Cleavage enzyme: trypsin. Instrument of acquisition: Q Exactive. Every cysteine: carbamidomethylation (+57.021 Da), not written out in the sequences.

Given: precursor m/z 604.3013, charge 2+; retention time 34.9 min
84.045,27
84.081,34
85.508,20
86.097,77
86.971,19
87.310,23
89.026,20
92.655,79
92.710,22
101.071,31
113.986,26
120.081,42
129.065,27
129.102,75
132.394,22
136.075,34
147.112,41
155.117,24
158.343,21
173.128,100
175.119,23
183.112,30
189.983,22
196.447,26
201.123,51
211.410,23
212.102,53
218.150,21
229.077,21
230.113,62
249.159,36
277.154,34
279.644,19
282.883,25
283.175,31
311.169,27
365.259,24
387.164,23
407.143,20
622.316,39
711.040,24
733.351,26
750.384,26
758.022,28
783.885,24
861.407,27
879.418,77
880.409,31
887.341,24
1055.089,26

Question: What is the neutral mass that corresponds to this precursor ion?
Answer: Mass (neutral) 1206.588 Da, computed as (m/z − 1.00728) × 2.

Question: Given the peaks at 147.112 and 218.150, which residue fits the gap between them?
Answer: The gap comes to 71.038. The residue that fits is alanine (A), residue mass 71.037.

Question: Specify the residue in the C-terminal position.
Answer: K, that is, lysine.

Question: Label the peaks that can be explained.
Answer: 84.045: imm E-H2O, 84.081: imm K-NH3, 101.071: a2, 120.081: imm F, 129.065: b2, 129.102: y1-H2O, 147.112: y1, 201.123: y2-NH3, 212.102: b3-H2O, 218.150: y2, 230.113: b3, 311.169: b4-H2O, 622.316: y5, 733.351: b7, 861.407: y7-H2O, 879.418: y7

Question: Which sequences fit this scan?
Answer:
1) GATVEQFEQAK - near certain

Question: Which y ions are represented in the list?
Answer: y1, y2, y5 and y7.